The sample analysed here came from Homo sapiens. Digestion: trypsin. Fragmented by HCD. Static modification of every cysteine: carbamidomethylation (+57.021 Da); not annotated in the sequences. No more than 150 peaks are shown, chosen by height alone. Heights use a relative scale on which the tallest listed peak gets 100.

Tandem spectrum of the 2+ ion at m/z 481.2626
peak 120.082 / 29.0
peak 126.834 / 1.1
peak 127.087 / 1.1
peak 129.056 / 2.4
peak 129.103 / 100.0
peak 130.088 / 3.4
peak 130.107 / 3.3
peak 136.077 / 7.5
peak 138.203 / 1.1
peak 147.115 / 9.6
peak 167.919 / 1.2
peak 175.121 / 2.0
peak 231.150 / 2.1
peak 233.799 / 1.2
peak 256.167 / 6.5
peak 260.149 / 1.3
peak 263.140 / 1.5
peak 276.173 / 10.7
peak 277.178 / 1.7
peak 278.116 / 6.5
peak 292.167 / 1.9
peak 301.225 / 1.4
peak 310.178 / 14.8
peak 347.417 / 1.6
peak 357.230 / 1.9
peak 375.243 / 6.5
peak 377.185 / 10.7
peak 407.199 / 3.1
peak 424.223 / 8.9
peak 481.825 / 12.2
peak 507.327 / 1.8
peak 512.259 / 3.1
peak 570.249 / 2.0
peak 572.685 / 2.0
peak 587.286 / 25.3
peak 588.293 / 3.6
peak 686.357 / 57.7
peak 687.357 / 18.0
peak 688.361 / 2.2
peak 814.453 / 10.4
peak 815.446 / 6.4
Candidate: FKVYNYK
Match confidence: 0.99
Runners-up: n/a
Modifications: none; Formula: C48H68N10O11; Explained intensity: 87%; Bond coverage: 6 of 6; Organism: Homo sapiens; Precursor neutral mass: 960.511 Da
What each peak is: immonium F 120.082, y1-H2O 129.103, y1-NH3 130.088, y1-H2O isotope 130.107, immonium Y 136.077, y1 147.115, int VY 263.140, b2 276.173, b2 isotope 277.178, int YN 278.116, y2-H2O 292.167, y2 310.178, b3-H2O 357.230, b3 375.243, int VYN 377.185, y3-NH3 407.199, y3 424.223, y4 587.286, y4 isotope 588.293, y5 686.357, y5 isotope 687.357, y5 2nd isotope 688.361, y6 814.453